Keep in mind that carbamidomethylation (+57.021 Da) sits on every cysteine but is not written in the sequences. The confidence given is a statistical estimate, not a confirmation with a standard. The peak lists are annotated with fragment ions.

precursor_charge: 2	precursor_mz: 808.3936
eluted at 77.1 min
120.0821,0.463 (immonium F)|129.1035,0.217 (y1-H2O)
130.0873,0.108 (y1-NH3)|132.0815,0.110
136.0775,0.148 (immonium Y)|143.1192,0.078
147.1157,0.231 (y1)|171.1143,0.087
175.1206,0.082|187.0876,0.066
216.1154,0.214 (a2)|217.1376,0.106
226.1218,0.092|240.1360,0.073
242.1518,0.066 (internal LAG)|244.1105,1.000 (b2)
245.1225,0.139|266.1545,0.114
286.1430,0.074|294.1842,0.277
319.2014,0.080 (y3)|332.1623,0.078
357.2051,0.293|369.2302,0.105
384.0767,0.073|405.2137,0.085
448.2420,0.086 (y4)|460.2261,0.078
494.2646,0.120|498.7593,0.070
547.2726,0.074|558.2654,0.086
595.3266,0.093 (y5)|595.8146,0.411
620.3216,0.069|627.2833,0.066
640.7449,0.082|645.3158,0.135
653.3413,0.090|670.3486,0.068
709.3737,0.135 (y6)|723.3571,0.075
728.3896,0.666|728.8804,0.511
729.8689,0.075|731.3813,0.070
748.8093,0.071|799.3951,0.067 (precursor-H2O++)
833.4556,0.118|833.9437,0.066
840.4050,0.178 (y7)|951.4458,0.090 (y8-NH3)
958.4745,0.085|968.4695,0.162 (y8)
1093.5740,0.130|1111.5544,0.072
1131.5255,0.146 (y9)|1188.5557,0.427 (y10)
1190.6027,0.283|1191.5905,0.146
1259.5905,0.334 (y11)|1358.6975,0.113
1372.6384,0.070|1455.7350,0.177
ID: GWLAGYQMNFETAK
Assignment confidence: almost certain
Chemical formula: C74H106N18O21S
Calculated monoisotopic mass: 1614.7501 Da
Share of listed intensity explained: 41%
Cleavages seen: 11 of 13
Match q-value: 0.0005
Specificity: one end was not made by the enzyme

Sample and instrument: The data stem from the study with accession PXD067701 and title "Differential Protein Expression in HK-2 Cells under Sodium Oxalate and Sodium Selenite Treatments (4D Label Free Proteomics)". The sample is from Homo sapiens. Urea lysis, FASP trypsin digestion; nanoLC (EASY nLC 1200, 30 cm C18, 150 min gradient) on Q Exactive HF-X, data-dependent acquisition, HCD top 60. Experimental condition: strain: HK-2; material: cells. Digestion protease: trypsin. Precursors were fragmented using HCD.